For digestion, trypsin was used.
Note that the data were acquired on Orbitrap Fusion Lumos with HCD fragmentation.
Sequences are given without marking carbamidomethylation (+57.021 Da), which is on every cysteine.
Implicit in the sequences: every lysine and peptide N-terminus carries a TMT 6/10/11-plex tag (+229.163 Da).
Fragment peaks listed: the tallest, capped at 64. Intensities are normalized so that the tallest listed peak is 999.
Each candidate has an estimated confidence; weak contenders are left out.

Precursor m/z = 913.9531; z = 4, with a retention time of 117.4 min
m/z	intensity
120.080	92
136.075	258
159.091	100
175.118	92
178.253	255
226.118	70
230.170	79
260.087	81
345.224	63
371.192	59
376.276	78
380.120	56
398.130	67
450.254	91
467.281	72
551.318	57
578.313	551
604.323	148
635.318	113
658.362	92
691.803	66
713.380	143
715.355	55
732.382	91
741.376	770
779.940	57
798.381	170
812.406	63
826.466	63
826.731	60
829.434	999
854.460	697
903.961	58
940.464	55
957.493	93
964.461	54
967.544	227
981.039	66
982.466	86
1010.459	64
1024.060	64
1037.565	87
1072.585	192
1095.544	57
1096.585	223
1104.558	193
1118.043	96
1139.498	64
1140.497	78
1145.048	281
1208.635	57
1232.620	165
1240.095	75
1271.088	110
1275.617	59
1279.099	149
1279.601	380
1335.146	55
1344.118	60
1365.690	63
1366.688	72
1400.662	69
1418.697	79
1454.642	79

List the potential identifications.
GYQYLLEPGDFRHWNEWGAFQPQMQAVR (prob. 90%)

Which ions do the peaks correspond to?
y1	175.118
y3	345.224
y5	604.323
y6	732.382
y7	829.434
y8	957.493
y9	1104.558
y11	1232.620
y12	1418.697
y21++	1279.099
b2	450.254
b3	578.313
b4	741.376
b5	854.460
b6	967.544
b7	1096.585
b10	1365.690
b16++	1118.043
b18+++	826.731
y6-NH3	715.355
y7-NH3	812.406
y8-NH3	940.464
a4	713.380
a5	826.466
int(QP)	226.118
imm F	120.080
imm Y	136.075
imm W	159.091
cleaved tag	230.170
y21++ isotope	1279.601
b10 isotope	1366.688

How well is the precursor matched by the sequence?
The error is +4.4 ppm, given a calculated m/z of 913.9491.

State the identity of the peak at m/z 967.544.
The ion b6 gives the peak at m/z 967.544; it corresponds to the first 6 residues (GYQYLL), charge 1+.

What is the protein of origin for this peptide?
Beta-crystallin B1 (CRYBB1, P07318, Bos taurus), residues 204 to 231.

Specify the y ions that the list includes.
y1, y3, y5, y6, y7, y8, y9, y11, y12 and y21.